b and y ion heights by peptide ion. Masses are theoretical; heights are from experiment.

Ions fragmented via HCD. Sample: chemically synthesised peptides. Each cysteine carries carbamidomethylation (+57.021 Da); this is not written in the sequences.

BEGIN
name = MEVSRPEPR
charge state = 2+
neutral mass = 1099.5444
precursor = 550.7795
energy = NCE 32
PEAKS
272.172 / 100 y2; 829.387 / 55 b7; 175.119 / 19 y1; 261.090 / 15 b2
420.738 / 14 y7++; 498.267 / 10 y4; 603.292 / 7 b5; 700.345 / 3 b6
360.159 / 2 b3; 485.259 / 2 y8++; 926.440 / 2 b8; 371.204 / 1 y6++
840.469 / 1 y7; 327.688 / 1 y5++; 447.191 / 1 b4
END

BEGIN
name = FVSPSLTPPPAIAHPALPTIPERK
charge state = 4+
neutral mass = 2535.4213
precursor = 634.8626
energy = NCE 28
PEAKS
602.353 / 100 y17+++; 903.025 / 59 y17++; 529.309 / 50 y4; 247.144 / 33 b2
854.499 / 30 y16++; 265.158 / 23 y4++; 735.091 / 21 y21+++; 334.176 / 21 b3
805.972 / 20 y15++; 570.002 / 17 y16+++; 636.035 / 16 y18+++; 840.494 / 15 y7
953.549 / 15 y18++; 642.393 / 12 y5; 420.751 / 10 y7++; 732.393 / 10 b7
764.102 / 10 y22+++; 561.338 / 9 y10++; 631.345 / 8 b6; 948.025 / 7 b19++
1121.668 / 5 y10; 147.113 / 5 y1; 518.261 / 4 b5; 743.441 / 3 y6
629.867 / 2 y11++; 537.651 / 2 y15+++
END

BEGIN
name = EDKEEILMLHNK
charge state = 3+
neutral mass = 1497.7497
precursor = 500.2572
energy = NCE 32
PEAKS
642.339 / 100 y5; 398.215 / 68 y3; 511.299 / 67 y4; 261.156 / 44 y2
755.423 / 41 y6; 631.257 / 37 b5; 744.341 / 31 b6; 378.215 / 17 y6++
321.673 / 15 y5++; 147.113 / 13 y1; 502.214 / 9 b4; 256.153 / 9 y4++
857.425 / 8 b7; 627.847 / 4 y10++; 199.611 / 3 y3++; 988.466 / 3 b8
685.361 / 3 y11++; 563.800 / 3 y9++; 676.829 / 3 b11++; 868.507 / 3 y7
245.077 / 2 b2; 434.757 / 2 y7++; 499.279 / 2 y8++; 997.550 / 1 y8
372.674 / 1 b6++; 1126.593 / 1 y9; 429.216 / 1 b7++; 551.278 / 1 b9++
131.081 / 1 y2++
END

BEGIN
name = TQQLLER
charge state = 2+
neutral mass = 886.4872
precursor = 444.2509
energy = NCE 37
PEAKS
658.388 / 100 y5; 175.119 / 67 y1; 530.330 / 66 y4; 417.246 / 52 y3
230.114 / 39 b2; 304.162 / 29 y2; 786.447 / 7 y6; 358.172 / 6 b3
471.256 / 1 b4
END